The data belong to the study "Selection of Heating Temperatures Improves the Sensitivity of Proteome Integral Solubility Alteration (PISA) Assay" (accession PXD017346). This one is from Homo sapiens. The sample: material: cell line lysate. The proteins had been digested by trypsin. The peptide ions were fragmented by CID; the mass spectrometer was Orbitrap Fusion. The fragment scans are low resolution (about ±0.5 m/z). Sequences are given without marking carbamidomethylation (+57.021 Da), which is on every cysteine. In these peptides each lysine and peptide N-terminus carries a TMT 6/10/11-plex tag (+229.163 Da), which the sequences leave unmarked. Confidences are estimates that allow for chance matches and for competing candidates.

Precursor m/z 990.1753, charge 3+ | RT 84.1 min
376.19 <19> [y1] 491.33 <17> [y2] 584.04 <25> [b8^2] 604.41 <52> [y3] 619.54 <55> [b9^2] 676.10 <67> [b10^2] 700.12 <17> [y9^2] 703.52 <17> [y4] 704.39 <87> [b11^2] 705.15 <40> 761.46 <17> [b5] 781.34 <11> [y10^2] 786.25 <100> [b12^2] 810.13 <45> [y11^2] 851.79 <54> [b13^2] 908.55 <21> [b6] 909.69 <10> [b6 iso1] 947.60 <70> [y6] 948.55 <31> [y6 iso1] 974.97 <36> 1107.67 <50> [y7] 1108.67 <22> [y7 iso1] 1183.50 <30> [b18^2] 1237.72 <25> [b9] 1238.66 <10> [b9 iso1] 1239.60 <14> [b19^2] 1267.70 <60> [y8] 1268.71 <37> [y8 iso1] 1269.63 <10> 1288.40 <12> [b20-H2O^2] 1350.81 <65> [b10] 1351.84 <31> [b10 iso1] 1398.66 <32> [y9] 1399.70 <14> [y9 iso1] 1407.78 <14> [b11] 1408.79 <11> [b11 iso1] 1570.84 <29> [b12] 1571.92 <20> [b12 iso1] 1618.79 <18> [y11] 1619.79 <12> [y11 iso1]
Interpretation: TVLFAFEEAIGYMCCPFVLDK (0.99)
Modified residues: only the fixed ones | Chemical formula: C132[13C]8H212N26[15N]2O36S3 | Precursor error: +1.7 ppm | Precursor neutral mass: 2967.504 Da